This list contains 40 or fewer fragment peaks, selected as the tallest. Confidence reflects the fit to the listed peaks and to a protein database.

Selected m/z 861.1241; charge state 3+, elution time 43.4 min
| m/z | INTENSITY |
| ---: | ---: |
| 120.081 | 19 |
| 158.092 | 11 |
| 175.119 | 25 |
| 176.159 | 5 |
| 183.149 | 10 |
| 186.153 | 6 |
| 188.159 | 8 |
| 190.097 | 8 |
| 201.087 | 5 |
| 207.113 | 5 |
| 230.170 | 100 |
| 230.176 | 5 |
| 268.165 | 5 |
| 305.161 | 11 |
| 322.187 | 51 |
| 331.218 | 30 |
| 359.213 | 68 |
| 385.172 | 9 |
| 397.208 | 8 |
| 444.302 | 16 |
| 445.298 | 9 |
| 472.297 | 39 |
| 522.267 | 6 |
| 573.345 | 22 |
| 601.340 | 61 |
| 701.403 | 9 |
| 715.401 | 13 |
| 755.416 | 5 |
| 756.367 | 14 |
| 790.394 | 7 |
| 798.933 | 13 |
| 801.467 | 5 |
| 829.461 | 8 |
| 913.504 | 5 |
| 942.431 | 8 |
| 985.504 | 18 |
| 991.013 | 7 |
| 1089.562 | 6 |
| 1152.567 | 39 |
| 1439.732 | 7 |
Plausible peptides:
- [+229.1629]-ELEPTADSK[+229.1629]PLGESFAEFR [99%]
PTMs: a TMT 6/10/11-plex tag on the N-terminus and a TMT 6/10/11-plex tag on K9; Molecular formula: C110[13C]8H183N25[15N]2O37; Theoretical neutral mass: 2580.3477 Da; Bond coverage: 11 of 18; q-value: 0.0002; Protein match: Synergin gamma (Synrg, Q9JKC9); Observed mass: 2580.350 Da; Residues whose order the peaks leave open: P4-D7, P10-L11, G12-E13, S14-F15, A16-E17
What each peak is:
- 120.081: imm(F)
- 158.092: y1-NH3
- 175.119: y1
- 201.087: internal AE
- 230.170: intact tag
- 268.165: internal PLG
- 305.161: y2-NH3
- 322.187: y2
- 331.218: a1
- 359.213: b1
- 385.172: internal PTAD
- 397.208: internal PLGE
- 444.302: a2
- 445.298: internal SK[+229.1629]
- 472.297: b2
- 522.267: y4
- 573.345: a3
- 601.340: b3
- 715.401: b9++
- 755.416: y11++
- 756.367: y6
- 798.933: y12++
- 829.461: internal PTADSK[+229.1629]
- 913.504: b13++
- 942.431: y8
- 985.504: b7
- 991.013: y16++
- 1152.567: y10

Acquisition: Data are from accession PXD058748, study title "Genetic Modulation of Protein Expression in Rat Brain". The sample was sourced from Rattus norvegicus. Sample details: material: whole brain. Proteins were cut into peptides with trypsin. Peptides were fragmented with HCD and the spectra were recorded on Orbitrap Fusion.